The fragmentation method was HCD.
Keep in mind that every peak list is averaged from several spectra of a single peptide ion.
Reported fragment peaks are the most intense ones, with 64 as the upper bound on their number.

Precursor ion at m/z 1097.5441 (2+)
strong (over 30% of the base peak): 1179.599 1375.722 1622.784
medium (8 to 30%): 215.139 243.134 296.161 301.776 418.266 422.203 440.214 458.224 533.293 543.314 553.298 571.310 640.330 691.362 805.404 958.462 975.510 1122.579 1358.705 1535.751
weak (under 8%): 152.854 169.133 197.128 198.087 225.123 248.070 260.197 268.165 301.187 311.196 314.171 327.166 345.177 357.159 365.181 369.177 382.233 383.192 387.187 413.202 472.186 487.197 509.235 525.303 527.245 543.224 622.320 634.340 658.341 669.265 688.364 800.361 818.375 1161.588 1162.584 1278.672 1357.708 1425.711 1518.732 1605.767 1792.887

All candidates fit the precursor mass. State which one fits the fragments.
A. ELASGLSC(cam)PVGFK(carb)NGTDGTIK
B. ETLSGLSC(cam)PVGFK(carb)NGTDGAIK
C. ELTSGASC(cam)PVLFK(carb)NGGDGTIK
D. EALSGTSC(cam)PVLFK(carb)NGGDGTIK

ELASGLSC(cam)PVGFK(carb)NGTDGTIK, labeled A. Per candidate, the matched b and y ions number 13 for A, 2 for B, 4 for C and 5 for D.

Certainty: 99%
Peak assignments: 215.139 a2, 225.123 b2-18, 243.134 b2, 260.197 y2, 296.161 b3-18, 314.171 b3, 345.177 internal SGLS, 357.159 internal C(cam)PV, 383.192 b4-18, 387.187 internal DGTI, 418.266 y4, 440.214 b5-18, 458.224 b5, 533.293 y5, 543.314 a6, 553.298 b6-18, 571.310 b6, 634.340 y6, 640.330 y12(2+), 658.341 b7, 691.362 y7, 800.361 b8-18, 805.404 y8, 818.375 b8, 1162.584 y11-18, 1358.705 y13-18, 1518.732 y14-18, 1605.767 y15-18